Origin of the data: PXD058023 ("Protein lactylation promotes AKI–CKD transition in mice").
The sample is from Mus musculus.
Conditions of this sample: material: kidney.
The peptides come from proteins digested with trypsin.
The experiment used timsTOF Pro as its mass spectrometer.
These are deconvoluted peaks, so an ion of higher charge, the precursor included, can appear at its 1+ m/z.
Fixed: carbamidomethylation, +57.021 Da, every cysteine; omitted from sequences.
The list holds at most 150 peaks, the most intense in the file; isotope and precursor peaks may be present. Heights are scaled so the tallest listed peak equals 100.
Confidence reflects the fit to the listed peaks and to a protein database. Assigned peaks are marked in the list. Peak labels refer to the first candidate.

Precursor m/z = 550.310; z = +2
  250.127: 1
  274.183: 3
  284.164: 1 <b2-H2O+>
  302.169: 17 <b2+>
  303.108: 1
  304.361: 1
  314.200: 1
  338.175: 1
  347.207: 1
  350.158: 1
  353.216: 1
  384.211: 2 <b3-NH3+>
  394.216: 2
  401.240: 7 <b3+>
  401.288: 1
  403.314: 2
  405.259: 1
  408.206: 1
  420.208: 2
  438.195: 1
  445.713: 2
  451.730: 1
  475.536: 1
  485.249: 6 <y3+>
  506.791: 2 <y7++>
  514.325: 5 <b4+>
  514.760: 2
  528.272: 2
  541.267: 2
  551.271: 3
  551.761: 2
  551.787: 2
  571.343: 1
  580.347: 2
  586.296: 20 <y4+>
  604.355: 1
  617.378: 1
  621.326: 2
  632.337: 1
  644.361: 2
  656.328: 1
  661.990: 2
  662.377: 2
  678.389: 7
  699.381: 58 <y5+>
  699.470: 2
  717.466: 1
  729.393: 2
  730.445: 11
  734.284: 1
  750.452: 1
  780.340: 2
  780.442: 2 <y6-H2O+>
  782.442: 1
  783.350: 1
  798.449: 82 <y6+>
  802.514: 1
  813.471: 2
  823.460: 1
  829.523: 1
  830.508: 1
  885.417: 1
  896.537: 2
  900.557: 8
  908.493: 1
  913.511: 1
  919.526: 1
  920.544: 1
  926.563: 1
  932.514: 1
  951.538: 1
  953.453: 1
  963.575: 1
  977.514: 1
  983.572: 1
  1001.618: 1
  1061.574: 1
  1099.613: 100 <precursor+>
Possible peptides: {"SK(hib)VLTFYR": "90%"}
PTMs: hydroxyisobutyrylation on K2; Formula: C52H82N12O14; Calculated monoisotopic mass: 1098.6073 Da; Explained intensity: 74%; Cleavages seen: 5 of 7; From protein: Heat shock 70 kDa protein 4 (Hspa4, Q61316); Location: 429-436; Order not fixed by the main ion series: F6-R8